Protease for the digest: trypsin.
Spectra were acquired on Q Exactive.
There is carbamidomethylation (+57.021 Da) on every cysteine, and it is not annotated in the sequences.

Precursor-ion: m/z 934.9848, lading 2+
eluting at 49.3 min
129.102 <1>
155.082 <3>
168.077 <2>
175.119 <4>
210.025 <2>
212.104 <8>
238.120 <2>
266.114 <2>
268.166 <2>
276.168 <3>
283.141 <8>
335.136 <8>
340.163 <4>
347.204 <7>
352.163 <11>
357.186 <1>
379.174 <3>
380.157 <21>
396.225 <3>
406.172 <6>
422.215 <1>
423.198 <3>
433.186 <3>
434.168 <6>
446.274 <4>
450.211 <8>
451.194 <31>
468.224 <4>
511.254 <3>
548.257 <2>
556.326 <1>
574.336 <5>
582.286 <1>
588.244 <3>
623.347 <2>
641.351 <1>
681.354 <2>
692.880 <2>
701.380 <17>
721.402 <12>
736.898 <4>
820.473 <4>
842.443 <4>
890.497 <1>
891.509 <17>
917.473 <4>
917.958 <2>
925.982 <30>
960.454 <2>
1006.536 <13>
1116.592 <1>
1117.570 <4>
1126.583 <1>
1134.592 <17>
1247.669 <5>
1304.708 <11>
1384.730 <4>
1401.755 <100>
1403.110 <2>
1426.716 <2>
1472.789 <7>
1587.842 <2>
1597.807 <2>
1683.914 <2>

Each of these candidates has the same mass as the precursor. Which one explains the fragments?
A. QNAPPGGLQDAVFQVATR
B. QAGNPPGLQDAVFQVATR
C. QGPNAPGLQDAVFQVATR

The answer is C.

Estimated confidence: confident
Peak annotations: y13 (1401.76), b5-NH3 (451.19), p-H2O++ (925.98), b4-NH3 (380.16), y8 (891.51), y10 (1134.59), y13++ (701.38), y9 (1006.54), y6 (721.40), y12 (1304.71), internal PN (212.10), b3 (283.14), b5-H2O (450.21), y14 (1472.79), y3 (347.20), y11 (1247.67), y5 (574.34), b5 (468.22), y7 (820.47), y16++ (842.44), y13-NH3 (1384.73), y4 (446.27), y14++ (736.90), y10-NH3 (1117.57), y1 (175.12), internal GPNA (340.16), internal PGLQD (511.25), internal PGLQ (396.23), b4-H2O (379.17), internal GP (155.08), y2 (276.17), b3-NH3 (266.11), b10-H2O (960.45), b2-H2O (168.08), internal PGL (268.17), y5-H2O (556.33), y10-H2O (1116.59), internal PGLQDA (582.29)